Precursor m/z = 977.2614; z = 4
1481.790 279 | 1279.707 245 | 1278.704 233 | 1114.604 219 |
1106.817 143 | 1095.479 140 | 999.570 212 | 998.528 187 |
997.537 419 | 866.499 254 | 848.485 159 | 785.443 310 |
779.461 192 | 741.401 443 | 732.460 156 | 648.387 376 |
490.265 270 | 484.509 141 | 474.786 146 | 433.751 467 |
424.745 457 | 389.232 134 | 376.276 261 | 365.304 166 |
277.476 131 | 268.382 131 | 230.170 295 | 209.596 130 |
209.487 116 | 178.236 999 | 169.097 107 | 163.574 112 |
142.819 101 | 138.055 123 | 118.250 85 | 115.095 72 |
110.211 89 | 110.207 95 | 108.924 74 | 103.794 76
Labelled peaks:
y1 376.276
y4 648.387
y5 785.443
y7 999.570
y8 1114.604
y12 1481.790
y12++ 741.401
b5 779.461
b6 866.499
b6++ 433.751
b7 997.537
b10 1278.704
b6-H2O 848.485
b6-H2O++ 424.745
b7-H2O++ 490.265
int PA 169.097
intact tag 230.170
b10 isotope 1279.707
Rank 1: (+229.16)-IHGLESMPALPSSGEAGVSFDLPAQADTLHSANK(+229.16), 0.90
Mass error: +3.3 ppm
Matched intensity: 59%
Bonds covered: 10 of 33
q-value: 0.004
From protein: FAM21/CAPZIP domain-containing protein (LOC101096765, A0ABI7WTT3)
Protein's organism: Felis catus

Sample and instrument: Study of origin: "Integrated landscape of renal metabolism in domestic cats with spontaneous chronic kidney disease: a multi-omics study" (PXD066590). Sample source (organism): Felis catus. enzyme=trypsin. Instrument of acquisition: Orbitrap Fusion Lumos.